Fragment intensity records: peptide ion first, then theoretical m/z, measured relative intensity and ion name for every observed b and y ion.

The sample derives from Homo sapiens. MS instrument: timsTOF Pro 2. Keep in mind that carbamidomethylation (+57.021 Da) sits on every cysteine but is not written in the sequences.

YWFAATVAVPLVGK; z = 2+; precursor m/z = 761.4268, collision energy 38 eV
303.2027 → 25.90 [y3]
350.1499 → 18.26 [b2]
416.2867 → 12.52 [y4]
497.2183 → 17.57 [b3]
513.3395 → 100.00 [y5]
568.2554 → 15.31 [b4]
612.4079 → 25.22 [y6]
639.2925 → 36.18 [b5]
683.4451 → 19.65 [y7]
740.3402 → 18.26 [b6]
782.5134 → 32.01 [y8]
883.5612 → 10.26 [y9]
954.5983 → 11.65 [y10]
1025.6354 → 19.13 [y11]
1172.7037 → 43.31 [y12]

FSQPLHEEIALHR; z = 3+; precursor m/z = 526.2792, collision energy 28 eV
363.1663 → 7.82 [b3]
425.2619 → 34.99 [y3]
502.7672 → 39.92 [y8^2+]
559.3093 → 40.33 [y9^2+]
607.8356 → 100.00 [y10^2+]
609.3831 → 13.57 [y5]
710.3621 → 41.97 [b6]
715.3810 → 41.97 [y12^2+]
738.4257 → 51.42 [y6]
867.4683 → 27.56 [y7]
1004.5272 → 18.93 [y8]
1117.6113 → 25.93 [y9]

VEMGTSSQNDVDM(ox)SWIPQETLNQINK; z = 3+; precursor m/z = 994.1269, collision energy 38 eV
502.2984 → 100.00 [y4]
592.8171 → 33.33 [y10^2+]
830.4730 → 58.98 [y7]
959.5156 → 28.20 [y8]
1049.4204 → 49.37 [b10]
1184.6270 → 12.82 [y10]
1297.7111 → 44.87 [y11]

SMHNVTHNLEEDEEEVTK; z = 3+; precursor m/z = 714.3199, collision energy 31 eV
248.1605 → 26.66 [y2]
356.1387 → 38.33 [b3]
461.2034 → 46.66 [b8^2+]
470.1816 → 44.58 [b4]
517.7454 → 52.10 [b9^2+]
569.2501 → 32.50 [b5]
582.2667 → 63.77 [b10^2+]
605.3141 → 26.66 [y5]
610.7801 → 38.75 [y10^2+]
667.8015 → 34.16 [y11^2+]
670.2977 → 12.08 [b6]
734.3567 → 31.25 [y6]
736.3310 → 37.50 [y12^2+]
768.8228 → 42.50 [b13^2+]
786.8549 → 38.33 [y13^2+]
807.3566 → 26.66 [b7]
836.3890 → 100.00 [y14^2+]
849.3836 → 25.83 [y7]
893.4105 → 70.85 [y15^2+]
921.3995 → 47.92 [b8]
961.9399 → 48.34 [y16^2+]
978.4262 → 39.16 [y8]
1034.4836 → 25.83 [b9]
1107.4688 → 51.66 [y9]

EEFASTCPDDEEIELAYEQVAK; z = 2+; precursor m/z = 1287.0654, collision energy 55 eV
218.1499 → 0.90 [y2]
259.0925 → 23.90 [b2]
317.2183 → 11.70 [y3]
406.1609 → 39.70 [b3]
445.2769 → 37.01 [y4]
477.1980 → 54.59 [b4]
564.2300 → 52.10 [b5]
574.3195 → 62.30 [y5]
665.2777 → 35.79 [b6]
737.3828 → 100.00 [y6]
808.4199 → 54.98 [y7]
825.3083 → 70.90 [b7]
921.5040 → 50.88 [y8]
922.3611 → 7.00 [b8]
1037.3881 → 7.20 [b9]
1050.5466 → 53.81 [y9]
1152.4150 → 10.10 [b10]
1163.6306 → 22.09 [y10]
1281.4576 → 2.60 [b11]
1292.6732 → 14.29 [y11]
1410.5001 → 18.10 [b12]
1421.7158 → 19.40 [y12]
1523.5842 → 15.70 [b13]
1536.7428 → 4.70 [y13]
1651.7698 → 5.10 [y14]
1652.6268 → 9.00 [b14]

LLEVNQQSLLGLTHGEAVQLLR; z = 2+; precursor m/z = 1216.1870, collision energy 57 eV
697.3879 → 10.38 [b6]
699.4512 → 86.82 [y6]
828.4938 → 77.34 [y7]
885.5153 → 58.50 [y8]
1025.5626 → 58.50 [b9]
1123.6218 → 100.00 [y10]
1236.7059 → 23.58 [y11]
1293.7274 → 83.98 [y12]
1406.8114 → 63.18 [y13]
1409.7998 → 61.33 [b13]
1546.8588 → 87.74 [b14]

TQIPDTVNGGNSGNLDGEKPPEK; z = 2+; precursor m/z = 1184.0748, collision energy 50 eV
343.1976 → 99.22 [b3]
373.2082 → 59.67 [y3]
470.2609 → 100.00 [y4]
755.3934 → 71.34 [b7]
784.4199 → 68.99 [y7]
1183.5953 → 13.95 [y11]
1184.5542 → 80.62 [b12]

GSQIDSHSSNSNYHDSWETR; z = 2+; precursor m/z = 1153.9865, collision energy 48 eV
405.2092 → 51.46 [y3]
501.2303 → 53.17 [b5]
678.3206 → 42.77 [y5]
725.3213 → 43.36 [b7]
793.3475 → 69.92 [y6]
812.3533 → 100.00 [b8]
930.4064 → 52.59 [y7]
1214.5032 → 69.92 [b12]
1377.5665 → 43.36 [b13]

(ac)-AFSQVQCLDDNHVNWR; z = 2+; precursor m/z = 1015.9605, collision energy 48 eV
475.2412 → 100.00 [y3]
476.2140 → 80.71 [b4]
574.3096 → 55.03 [y4]
575.2824 → 93.55 [b5]
825.4114 → 74.32 [y6]
940.4384 → 77.05 [y7]
1055.4653 → 73.39 [y8]
1168.5494 → 53.22 [y9]
1328.5801 → 19.26 [y10]